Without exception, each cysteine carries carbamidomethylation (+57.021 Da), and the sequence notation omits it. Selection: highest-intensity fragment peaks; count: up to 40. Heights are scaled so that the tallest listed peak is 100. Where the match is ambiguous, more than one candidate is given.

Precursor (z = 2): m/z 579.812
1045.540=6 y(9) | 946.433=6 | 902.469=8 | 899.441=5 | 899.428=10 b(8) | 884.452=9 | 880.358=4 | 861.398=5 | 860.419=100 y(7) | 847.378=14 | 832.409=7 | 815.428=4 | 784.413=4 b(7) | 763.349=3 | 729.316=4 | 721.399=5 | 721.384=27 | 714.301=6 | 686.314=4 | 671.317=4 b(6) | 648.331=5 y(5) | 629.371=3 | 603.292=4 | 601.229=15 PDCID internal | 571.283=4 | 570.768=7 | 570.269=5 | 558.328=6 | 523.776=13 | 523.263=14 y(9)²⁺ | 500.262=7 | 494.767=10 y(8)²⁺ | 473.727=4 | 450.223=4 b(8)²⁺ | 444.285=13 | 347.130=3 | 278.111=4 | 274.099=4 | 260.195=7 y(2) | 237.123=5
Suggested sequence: LGKPDCIDLK [0.99]
Mods: only the fixed ones | Formula: C50H87N13O16S | Explained intensity: 48% | Bonds covered: 7 of 9 | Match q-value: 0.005 | Protein's organism: Candidatus Lokiarchaeum | Stretches of unproven order: P4-D5, L9-K10

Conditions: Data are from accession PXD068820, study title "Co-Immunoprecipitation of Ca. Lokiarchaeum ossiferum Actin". The material is from Candidatus Lokiarchaeum ossiferum. The sample: material: formaldehyde-crosslinked cell lysate; treatment: IgG beads (control); extract: immunoprecipitation, on-bead digest. The peptides come from proteins digested with trypsin. Note that the instrument was timsTOF HT.